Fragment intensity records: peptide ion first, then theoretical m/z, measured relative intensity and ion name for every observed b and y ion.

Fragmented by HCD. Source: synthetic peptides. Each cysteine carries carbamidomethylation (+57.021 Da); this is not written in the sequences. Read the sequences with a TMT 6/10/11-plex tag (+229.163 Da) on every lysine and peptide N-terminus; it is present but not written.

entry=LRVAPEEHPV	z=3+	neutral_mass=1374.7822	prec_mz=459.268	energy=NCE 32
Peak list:
215.139 [100] <y2>
250.181 [3] <b2 2+>
335.234 [2] <b4 2+>
343.254 [1] <b1>
352.198 [1] <y3>
354.172 [2] <y6 2+>
448.282 [17] <b6 2+>
512.803 [78] <b7 2+>
581.333 [70] <b8 2+>
669.461 [2] <b4>
707.336 [2] <y6>
895.556 [6] <b6>
1024.599 [29] <b7>

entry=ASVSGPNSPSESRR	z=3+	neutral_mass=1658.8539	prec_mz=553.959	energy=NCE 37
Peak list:
166.114 [1] <y2 2+>
175.119 [36] <y1>
209.630 [27] <y3 2+>
274.151 [2] <y4 2+>
301.207 [10] <b1>
317.667 [2] <y5 2+>
366.193 [36] <y6 2+>
388.239 [19] <b2>
409.709 [16] <y7 2+>
418.252 [7] <y3>
487.308 [29] <b3>
515.257 [15] <y9 2+>
543.768 [7] <y10 2+>
547.295 [3] <y4>
574.340 [36] <b4>
587.284 [9] <y11 2+>
631.361 [100] <b5>
634.327 [7] <y5>
636.818 [5] <y12 2+>
680.334 [14] <y13 2+>
731.379 [26] <y6>
743.378 [23] <b13 2+>
818.411 [6] <y7>
842.457 [18] <b7>
929.489 [13] <b8>
932.454 [3] <y8>
1173.561 [2] <y11>
1242.616 [4] <b11>
1329.648 [2] <b12>

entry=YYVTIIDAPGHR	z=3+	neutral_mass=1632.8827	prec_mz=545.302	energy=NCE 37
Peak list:
175.119 [45] <y1>
233.630 [10] <y4 2+>
312.178 [3] <y2>
369.199 [9] <y3>
393.234 [21] <b1>
466.252 [48] <y4>
537.289 [77] <y5>
556.297 [53] <b2>
652.316 [69] <y6>
655.365 [58] <b3>
756.413 [100] <b4>
765.400 [37] <y7>
869.497 [25] <b5>
878.484 [10] <y8>
979.532 [3] <y9>
1097.608 [6] <b7>

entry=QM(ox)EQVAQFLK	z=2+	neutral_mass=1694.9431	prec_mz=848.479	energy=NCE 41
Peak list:
358.229 [99] <b1>
376.276 [100] <y1>
489.360 [52] <y2>
505.264 [6] <b2>
634.307 [8] <b3>
636.428 [48] <y3>
762.365 [13] <b4>
764.487 [27] <y4>
835.524 [40] <y5>
861.434 [6] <b5>
932.471 [4] <b6>
934.592 [14] <y6>
1060.529 [3] <b7>
1062.651 [7] <y7>
1191.693 [4] <y8>

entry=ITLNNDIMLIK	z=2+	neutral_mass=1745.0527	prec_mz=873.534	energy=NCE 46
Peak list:
343.254 [100] <b1>
376.276 [83] <y1>
444.302 [91] <b2>
489.360 [35] <y2>
557.386 [29] <b3>
602.444 [20] <y3>
671.429 [25] <b4>
733.484 [14] <y4>
785.472 [10] <b5>
846.568 [5] <y5>
900.499 [94] <b6>
961.595 [1] <y6>
1013.583 [15] <b7>
1144.623 [7] <b8>
1257.707 [2] <b9>

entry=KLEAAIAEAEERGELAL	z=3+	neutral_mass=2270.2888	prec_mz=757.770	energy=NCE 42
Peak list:
132.102 [9] <y1>
203.139 [5] <y2>
294.218 [20] <b1 2+>
350.760 [12] <b2 2+>
415.281 [100] <b3 2+>
450.800 [72] <b4 2+>
486.318 [88] <b5 2+>
542.860 [33] <b6 2+>
578.379 [24] <b7 2+>
587.428 [11] <b1>
642.900 [23] <b8 2+>
658.388 [10] <y6>
678.419 [11] <b9 2+>
700.512 [3] <b2>
742.940 [6] <b10 2+>
787.431 [13] <y7>
807.461 [2] <b11 2+>
829.555 [10] <b3>
900.592 [9] <b4>
916.473 [3] <y8>
971.629 [10] <b5>
978.544 [2] <b14 2+>
987.511 [12] <y9>
1084.713 [3] <b6>
1116.553 [7] <y10>
1155.750 [2] <b7>
1187.590 [19] <y11>
1284.793 [1] <b8>
1300.674 [5] <y12>
1371.711 [3] <y13>
1442.749 [4] <y14>
1571.791 [2] <y15>
1684.875 [2] <y16>